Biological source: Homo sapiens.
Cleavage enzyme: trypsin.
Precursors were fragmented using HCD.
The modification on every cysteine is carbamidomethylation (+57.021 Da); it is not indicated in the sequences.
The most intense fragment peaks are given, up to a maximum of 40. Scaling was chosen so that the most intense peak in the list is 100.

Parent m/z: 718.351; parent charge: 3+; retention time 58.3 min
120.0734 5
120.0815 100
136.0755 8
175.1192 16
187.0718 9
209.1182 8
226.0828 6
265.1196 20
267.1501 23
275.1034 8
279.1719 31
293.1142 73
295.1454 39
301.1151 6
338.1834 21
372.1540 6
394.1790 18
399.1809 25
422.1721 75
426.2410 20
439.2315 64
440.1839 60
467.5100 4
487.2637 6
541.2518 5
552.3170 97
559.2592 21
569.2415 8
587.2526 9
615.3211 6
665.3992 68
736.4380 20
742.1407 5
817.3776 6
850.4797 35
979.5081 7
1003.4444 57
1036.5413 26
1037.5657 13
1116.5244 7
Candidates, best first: {"FPLEGASDADIGENALLTYR with an M+1 precursor": "fairly high, 90%"}
Modifications: none | Molecular formula: C95H146N24O33 | Measured neutral mass: 2152.031 Da (M+1 peak) | Order taken from the database: F1-E4, G5-A6, S7-D8, A9-D10, G12-E13
Fragment annotation:
120.0734 5 ?
120.0815 100 imm F
136.0755 8 imm Y
175.1192 16 y1
187.0718 9 int EG
209.1182 8 ?
226.0828 6 ?
265.1196 20 int TY
267.1501 23 ?
275.1034 8 ?
279.1719 31 ?
293.1142 73 ?
295.1454 39 ?
301.1151 6 int GEN
338.1834 21 y2
372.1540 6 int GENA
394.1790 18 ?
399.1809 25 ?
422.1721 75 ?
426.2410 20 ?
439.2315 64 y3
440.1839 60 ?
467.5100 4 ?
487.2637 6 b4
541.2518 5 ?
552.3170 97 y4
559.2592 21 ?
569.2415 8 ?
587.2526 9 ?
615.3211 6 b6
665.3992 68 y5
736.4380 20 y6
742.1407 5 ?
817.3776 6 b8
850.4797 35 y7
979.5081 7 ?
1003.4444 57 b10
1036.5413 26 y9
1037.5657 13 ?
1116.5244 7 b11